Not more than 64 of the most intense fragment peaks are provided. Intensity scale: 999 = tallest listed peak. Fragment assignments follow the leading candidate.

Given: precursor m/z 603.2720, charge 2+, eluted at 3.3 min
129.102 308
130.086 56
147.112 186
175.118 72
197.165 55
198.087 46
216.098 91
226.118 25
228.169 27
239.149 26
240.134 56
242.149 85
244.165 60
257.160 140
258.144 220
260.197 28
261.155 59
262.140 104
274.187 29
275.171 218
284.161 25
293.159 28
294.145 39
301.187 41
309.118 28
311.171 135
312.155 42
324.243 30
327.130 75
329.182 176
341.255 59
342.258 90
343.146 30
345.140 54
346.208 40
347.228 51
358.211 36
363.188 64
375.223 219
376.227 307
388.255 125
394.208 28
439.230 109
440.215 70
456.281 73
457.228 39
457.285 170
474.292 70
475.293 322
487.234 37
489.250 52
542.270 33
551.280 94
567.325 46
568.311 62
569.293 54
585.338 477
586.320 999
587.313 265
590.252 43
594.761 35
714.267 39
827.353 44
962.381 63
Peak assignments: 147.112 y1 +K; 244.165 y2 +P; 301.187 y3 +G; 358.211 y4 +G; 590.252 b6; 962.381 b10; 129.102 y1-18; 130.086 y1-17; 284.161 y3-17; 594.761 parent-17^2+
Potential peptides:
- RGSSSDEEGGPK (strong)
Modifications: none | Mass error: -2.1 ppm | Explained intensity: 13% | Bond coverage: 5 of 11 | Source protein: A-kinase anchor protein 12 (AKAP12, Q02952) | Precursor neutral mass: 1204.529 Da

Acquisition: The specimen is from Homo sapiens. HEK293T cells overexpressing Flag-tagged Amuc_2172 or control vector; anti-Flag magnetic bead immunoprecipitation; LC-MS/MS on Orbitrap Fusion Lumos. Experimental condition: strain: HEK293T; material: cells; genotype: overexpression of Flag-tagged Amuc_2172; treatment: bait: Flag-Amuc_2172; extract: anti-Flag immunoprecipitation. Peptides were produced with trypsin as the protease. MS/MS on Orbitrap Fusion Lumos, fragmentation by HCD.